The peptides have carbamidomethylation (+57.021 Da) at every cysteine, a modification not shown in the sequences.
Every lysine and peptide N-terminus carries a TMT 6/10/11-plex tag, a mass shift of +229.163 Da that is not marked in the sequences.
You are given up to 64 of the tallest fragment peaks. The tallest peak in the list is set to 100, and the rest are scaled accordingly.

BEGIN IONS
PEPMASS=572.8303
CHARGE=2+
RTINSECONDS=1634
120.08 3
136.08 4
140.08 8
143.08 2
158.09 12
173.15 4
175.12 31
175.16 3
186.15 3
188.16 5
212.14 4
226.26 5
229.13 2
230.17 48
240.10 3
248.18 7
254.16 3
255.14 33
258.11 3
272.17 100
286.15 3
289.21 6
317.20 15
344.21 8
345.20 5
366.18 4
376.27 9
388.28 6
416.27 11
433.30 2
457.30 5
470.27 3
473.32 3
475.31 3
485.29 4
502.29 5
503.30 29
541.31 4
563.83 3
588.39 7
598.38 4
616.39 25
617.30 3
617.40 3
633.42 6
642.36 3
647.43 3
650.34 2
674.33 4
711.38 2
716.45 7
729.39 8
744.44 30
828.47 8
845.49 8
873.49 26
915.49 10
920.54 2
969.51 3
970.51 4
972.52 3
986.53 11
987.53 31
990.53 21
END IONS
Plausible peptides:
* SVSLQEPR, high, 99%
PTMs: only the fixed ones | Formula: C46[13C]4H86N13[15N]O16 | Monoisotopic mass: 1143.6451 Da | Precursor mass error: +0.8 ppm | Intensity explained: 68% | Protein match: Inactive rhomboid protein 2 (RHBDF2, Q6PJF5) | Residues: 88-95 | Taxon: Homo sapiens | Observed mass: 1143.646 Da | Residues the ladder does not order: none
Assignments:
m/z 272.17: y2
m/z 230.17: intact tag
m/z 255.14: y2-17
m/z 175.12: y1
m/z 744.44: b5
m/z 503.30: b3
m/z 873.49: b6
m/z 616.39: b4
m/z 317.20: b1
m/z 158.09: y1-17
m/z 416.27: b2
m/z 729.39: y6
m/z 845.49: a6
m/z 828.47: y7
m/z 588.39: a4
m/z 716.45: a5
m/z 388.28: a2
m/z 289.21: a1
m/z 598.38: b4-18
m/z 485.29: b3-18
m/z 258.11: int. QE
m/z 240.10: int. QE-18
m/z 563.83: p-18(2+)
m/z 475.31: a3
m/z 642.36: y5
m/z 254.16: y2-18
m/z 711.38: y6-18

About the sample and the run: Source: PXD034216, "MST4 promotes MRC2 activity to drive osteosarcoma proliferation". Material from Homo sapiens was analysed. Recorded for this sample: strain: SaOS-2; material: osteosarcoma cells; tmt mix: MST4 overexpression and empty vector control, three replicates each. Digestion was done with trypsin. Acquired on Orbitrap Fusion with HCD.